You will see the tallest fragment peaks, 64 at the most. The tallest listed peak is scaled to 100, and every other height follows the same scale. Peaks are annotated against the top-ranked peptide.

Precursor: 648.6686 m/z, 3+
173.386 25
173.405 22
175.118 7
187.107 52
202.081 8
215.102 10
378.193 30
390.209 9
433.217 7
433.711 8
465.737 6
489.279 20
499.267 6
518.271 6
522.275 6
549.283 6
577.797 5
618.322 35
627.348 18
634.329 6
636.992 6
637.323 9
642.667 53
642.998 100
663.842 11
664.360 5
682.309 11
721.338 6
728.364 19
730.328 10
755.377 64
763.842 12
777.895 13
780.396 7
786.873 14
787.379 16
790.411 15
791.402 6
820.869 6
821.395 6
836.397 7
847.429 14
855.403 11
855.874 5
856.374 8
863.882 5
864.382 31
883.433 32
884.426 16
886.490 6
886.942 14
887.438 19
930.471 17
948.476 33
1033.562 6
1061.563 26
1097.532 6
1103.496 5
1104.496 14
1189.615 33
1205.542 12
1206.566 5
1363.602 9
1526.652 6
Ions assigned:
* 642.998 = precursor-NH3 3+
* 755.377 = y6
* 642.667 = precursor-H2O 3+
* 187.107 = VS internal
* 618.322 = y5
* 948.476 = b8
* 1189.615 = b10
* 883.433 = y7
* 378.193 = y6 2+
* 1061.563 = b9
* 489.279 = y4
* 728.364 = b12 2+
* 627.348 = b5
* 930.471 = b8-H2O
* 790.411 = b6
* 847.429 = b7
* 777.895 = b13 2+
* 663.842 = b11 2+
* 390.209 = y3
* 433.711 = y7-NH3 2+
* 433.217 = y7-H2O 2+
* 175.118 = y1
* 780.396 = y13 2+
* 549.283 = y9 2+
* 522.275 = b9-H2O 2+
* 1033.562 = a9
* 465.737 = b8-H2O 2+
* 577.797 = y10 2+
Assignment: RIDELYGTLQHEVSQR, probability 99%
Elemental formula: C83H134N26O28
Error: -1.1 ppm
Backbone bonds with an ion: 11 of 15
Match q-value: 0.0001
From protein: PhoU domain-containing protein (FEAC_14930, A0A0D8FUD1)
Residues: 51-66

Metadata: Derived from Ferrimicrobium acidiphilum DSM 19497. Sample details: run type: fraction series; strain: DSM 19497; material: cells; fraction: basic reverse phase fraction 10. The digestion used trypsin. Spectra from Orbitrap Fusion, fragmentation method HCD.